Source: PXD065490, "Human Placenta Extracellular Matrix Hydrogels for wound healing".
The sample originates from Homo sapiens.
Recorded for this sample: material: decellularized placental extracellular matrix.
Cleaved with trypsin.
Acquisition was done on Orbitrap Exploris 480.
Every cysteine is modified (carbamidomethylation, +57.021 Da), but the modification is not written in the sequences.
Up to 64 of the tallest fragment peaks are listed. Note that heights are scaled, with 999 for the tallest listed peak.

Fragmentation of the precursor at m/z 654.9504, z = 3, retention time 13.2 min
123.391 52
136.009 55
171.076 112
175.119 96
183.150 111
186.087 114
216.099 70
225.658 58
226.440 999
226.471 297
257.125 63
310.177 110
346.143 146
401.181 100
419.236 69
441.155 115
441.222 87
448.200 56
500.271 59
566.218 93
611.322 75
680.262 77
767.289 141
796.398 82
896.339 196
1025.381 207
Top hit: SGAGQPLGQAAEESNCCAR [secure]
Share of listed intensity explained: 36%
Source protein: Phospholipid scramblase 3 (PLSCR3, Q9NRY6)
Residues: 110-128
Protein's organism: Homo sapiens
Observed mass: 1961.829 Da
Order taken from the database: S1-A3, G4-Q5, P6-L7, G8-Q9, C16-A18
Labelled peaks:
175.119,y_1
186.087,int(GAG)
216.099,b_3
257.125,int(AGQ)
401.181,b_5
566.218,y_4
611.322,b_7
680.262,y_5
767.289,y_6
796.398,b_9
896.339,y_7
1025.381,y_8